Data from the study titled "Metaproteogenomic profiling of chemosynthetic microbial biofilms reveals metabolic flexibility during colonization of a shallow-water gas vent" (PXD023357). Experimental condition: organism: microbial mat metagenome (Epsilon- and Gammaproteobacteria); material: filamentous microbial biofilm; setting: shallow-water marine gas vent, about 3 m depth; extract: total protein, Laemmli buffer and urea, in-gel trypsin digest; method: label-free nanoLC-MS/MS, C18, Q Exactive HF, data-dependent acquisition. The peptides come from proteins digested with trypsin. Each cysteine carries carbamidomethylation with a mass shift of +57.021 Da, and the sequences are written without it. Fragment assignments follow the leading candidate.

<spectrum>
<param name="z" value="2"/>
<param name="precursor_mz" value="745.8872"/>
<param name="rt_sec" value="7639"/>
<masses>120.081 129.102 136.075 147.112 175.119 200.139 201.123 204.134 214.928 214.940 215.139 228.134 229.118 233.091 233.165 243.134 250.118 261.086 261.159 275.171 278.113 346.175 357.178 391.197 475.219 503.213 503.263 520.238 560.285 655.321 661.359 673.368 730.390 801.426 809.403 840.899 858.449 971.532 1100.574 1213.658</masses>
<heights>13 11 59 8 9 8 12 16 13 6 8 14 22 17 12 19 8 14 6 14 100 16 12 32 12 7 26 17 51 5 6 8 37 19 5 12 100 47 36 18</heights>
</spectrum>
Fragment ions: 858.45 y10; 278.11 b2; 136.08 Imm-Y; 560.29 y6; 971.53 y11; 730.39 y8; 1100.57 y12; 391.20 b3; 503.26 y5; 243.13 int LE; 801.43 y9; 1213.66 y13; 520.24 b4; 204.13 y2; 228.13 int NL; 261.09 b2-NH3; 275.17 y3; 357.18 int NLE; 129.10 y1-H2O; 147.11 y1; 215.14 int LE-CO; 200.14 int NL-CO; 673.37 y7; 250.12 a2; 503.21 b4-NH3
Sequence: YNLEIGAGLGPMAGK
How sure: confident, 99%
Alternative assignments: none found
Modified residues: none
Chemical formula: C66H107N17O20S
Calculated mass: 1489.7599 Da
Precursor error: -0.0 ppm
Intensity explained: 81%
Cleavages seen: 12 of 14
Measured neutral mass: 1489.760 Da
Peptide ends: one end was not made by the enzyme